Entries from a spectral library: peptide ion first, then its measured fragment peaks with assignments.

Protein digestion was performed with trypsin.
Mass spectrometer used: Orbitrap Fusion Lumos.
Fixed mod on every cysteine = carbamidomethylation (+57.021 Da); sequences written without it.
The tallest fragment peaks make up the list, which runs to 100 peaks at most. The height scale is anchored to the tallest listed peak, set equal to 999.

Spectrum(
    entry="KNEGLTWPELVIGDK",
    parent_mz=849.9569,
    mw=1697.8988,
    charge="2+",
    mass=[101.107, 129.102, 130.086, 147.113, 159.091, 178.192, 198.123, 199.179, 208.107, 209.092, 213.159, 216.097, 226.118, 227.102, 240.134, 243.145, 244.092, 244.128, 262.140, 283.140, 286.139, 288.134, 301.114, 301.151, 319.161, 337.149, 340.186, 344.191, 354.177, 355.157, 372.187, 383.196, 411.256, 412.185, 429.213, 432.245, 439.254, 496.282, 497.279, 514.302, 515.240, 524.357, 525.265, 528.262, 531.313, 542.292, 552.339, 569.272, 584.800, 597.340, 608.303, 625.332, 626.320, 627.312, 643.342, 644.399, 666.314, 683.326, 684.313, 708.372, 710.416, 724.386, 726.382, 738.413, 740.394, 767.397, 773.434, 784.398, 785.410, 794.375, 801.424, 811.403, 812.395, 829.419, 840.951, 841.443, 852.482, 870.491, 896.477, 910.464, 1037.504, 1039.535, 1055.515, 1056.567, 1139.601, 1150.583, 1157.615, 1168.596, 1228.610, 1239.673, 1249.663, 1250.650, 1267.667, 1270.710, 1271.697, 1327.721, 1380.752, 1456.761, 1570.814, 1698.904],
    rel=[52, 474, 94, 161, 49, 23, 37, 36, 56, 53, 39, 22, 128, 154, 26, 109, 127, 40, 146, 32, 40, 43, 153, 27, 538, 29, 278, 25, 64, 47, 90, 43, 104, 109, 37, 597, 292, 25, 84, 81, 25, 38, 90, 26, 207, 146, 100, 29, 27, 32, 65, 118, 38, 42, 94, 177, 30, 37, 24, 30, 24, 87, 46, 38, 25, 26, 40, 24, 26, 41, 77, 75, 100, 246, 33, 53, 50, 999, 42, 40, 49, 23, 123, 387, 56, 75, 290, 161, 26, 42, 27, 23, 148, 43, 21, 153, 31, 100, 86, 658],
    ann=["a(1)", "y(1)-H2O", "y(1)-NH3", "y(1)", "immonium W", "", "", "", "", "int(PE-H2O)", "int(LV)", "int(NE-CO)", "b(2)-NH3", "int(PE)", "", "b(2)", "int(NE)", "y(2)-H2O", "y(2)", "", "int(IGD)", "int(TW)", "int(NEG)", "y(3)-H2O", "y(3)", "", "int(PEL)", "a(3)", "b(3)-H2O", "b(3)-NH3", "b(3)", "", "", "b(4)-NH3", "b(4)", "y(4)", "int(PELV)", "", "", "a(5)", "", "", "b(5)-NH3", "b(9)++", "y(5)", "b(5)", "int(PELVI)", "", "b(10)++", "", "", "b(6)-H2O", "b(6)-NH3", "", "b(6)", "y(6)", "", "", "", "", "", "", "", "", "", "", "y(7)", "", "", "", "a(7)", "b(7)-H2O", "b(7)-NH3", "b(7)", "p-H2O++", "p-NH3++", "y(8)-H2O", "y(8)", "", "", "b(9)-H2O", "y(9)-NH3", "b(9)", "y(9)", "y(10)-H2O", "b(10)-H2O", "y(10)", "b(10)", "", "a(11)", "b(11)-H2O", "b(11)-NH3", "b(11)", "y(11)", "", "y(12)", "b(12)", "y(13)", "y(14)", "p"]
)
Est. probability: 0.99

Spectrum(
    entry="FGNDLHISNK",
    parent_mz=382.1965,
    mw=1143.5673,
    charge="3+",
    mass=[101.070, 103.054, 110.071, 120.081, 127.050, 129.065, 129.102, 130.086, 132.081, 136.075, 147.113, 148.135, 148.158, 155.045, 169.133, 172.071, 175.118, 177.102, 183.113, 185.164, 197.128, 199.180, 201.122, 202.082, 205.096, 209.091, 223.155, 226.118, 227.175, 229.633, 230.077, 244.128, 245.111, 251.150, 261.155, 262.139, 287.099, 299.669, 312.153, 330.163, 338.182, 348.188, 356.714, 361.207, 364.235, 366.174, 371.190, 435.232, 440.249, 458.259, 461.268, 474.265, 479.258, 509.245, 520.210, 537.239, 571.344, 573.337, 598.329, 650.321, 711.406, 787.265, 826.435],
    rel=[14, 26, 118, 999, 47, 15, 196, 87, 12, 25, 134, 25, 14, 31, 130, 46, 32, 37, 12, 18, 73, 638, 21, 14, 16, 24, 60, 81, 93, 201, 27, 57, 13, 87, 36, 420, 75, 28, 183, 72, 14, 123, 13, 112, 16, 53, 20, 16, 34, 824, 87, 22, 18, 37, 28, 51, 16, 15, 59, 16, 22, 14, 56],
    ann=["", "", "immonium H", "immonium F", "", "", "y(1)-H2O", "y(1)-NH3", "", "", "y(1)", "", "", "", "", "", "", "a(2)", "", "", "", "", "", "", "b(2)", "", "", "", "", "", "", "y(2)-NH3", "", "", "y(2)", "", "int(GND)", "y(5)++", "", "", "int(HIS)", "y(3)", "", "", "int(LHI)", "int(DLH)", "", "", "", "", "y(4)", "", "int(DLHI)", "", "", "", "", "", "y(5)", "", "y(6)", "", "y(7)"]
)
Est. probability: 0.99

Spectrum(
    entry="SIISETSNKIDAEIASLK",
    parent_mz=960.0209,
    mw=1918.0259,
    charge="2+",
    mass=[100.390, 102.035, 102.055, 110.071, 115.987, 119.001, 119.988, 120.012, 126.725, 129.102, 130.086, 147.113, 173.128, 183.112, 201.123, 217.082, 226.119, 243.141, 254.151, 260.196, 269.185, 296.197, 300.118, 312.157, 314.207, 316.114, 318.129, 330.169, 347.229, 381.175, 383.230, 396.729, 399.187, 400.257, 401.245, 413.207, 418.266, 429.195, 431.218, 433.357, 433.423, 482.222, 500.236, 512.274, 531.350, 544.309, 569.255, 594.805, 613.318, 629.323, 631.333, 660.394, 671.345, 694.848, 695.375, 731.431, 758.374, 760.391, 803.425, 828.451, 846.453, 847.474, 855.444, 859.419, 875.406, 942.498, 951.016, 988.494, 1043.534, 1057.480, 1059.512, 1073.576, 1075.486, 1087.637, 1130.572, 1188.592, 1201.677, 1259.623, 1270.704, 1288.707, 1371.688, 1388.674, 1389.735, 1390.760, 1518.790, 1587.814, 1605.821, 1700.915, 1718.906, 1902.011, 1919.035],
    rel=[22, 19, 41, 33, 26, 20, 22, 34, 24, 264, 138, 338, 920, 54, 999, 73, 39, 38, 68, 205, 48, 64, 82, 121, 250, 67, 113, 62, 384, 58, 103, 38, 65, 76, 79, 48, 339, 83, 80, 32, 33, 53, 108, 86, 164, 52, 64, 75, 67, 46, 74, 61, 42, 57, 89, 314, 60, 63, 226, 69, 312, 55, 89, 101, 84, 81, 111, 45, 52, 43, 57, 102, 163, 153, 55, 221, 123, 89, 41, 320, 44, 146, 257, 99, 90, 123, 309, 119, 359, 153, 908],
    ann=["", "", "immonium E", "", "", "", "", "", "", "y(1)-H2O", "y(1)-NH3", "y(1)", "a(2)", "b(2)-H2O", "b(2)", "int(SE)", "", "", "", "y(2)", "", "b(3)-H2O", "int(SET-H2O)", "", "b(3)", "int(DAE)", "int(SET)", "", "y(3)", "", "b(4)-H2O", "", "", "y(4)-H2O", "b(4)", "", "y(4)", "int(IDAE)", "", "", "", "", "", "b(5)-H2O", "y(5)", "", "", "b(11)++", "b(6)-H2O", "", "b(6)", "y(6)", "", "b(13)++", "y(13)++", "y(7)", "", "", "y(15)++", "y(8)-H2O", "y(8)", "", "", "", "", "b(9)-H2O", "p-H2O++", "", "", "", "", "b(10)", "", "y(10)", "", "b(11)", "y(11)", "b(12)", "y(12)-H2O", "y(12)", "b(13)-NH3", "b(13)", "y(13)", "", "y(14)", "y(15)-H2O", "y(15)", "y(16)-H2O", "y(16)", "", "p"]
)
Est. probability: 0.99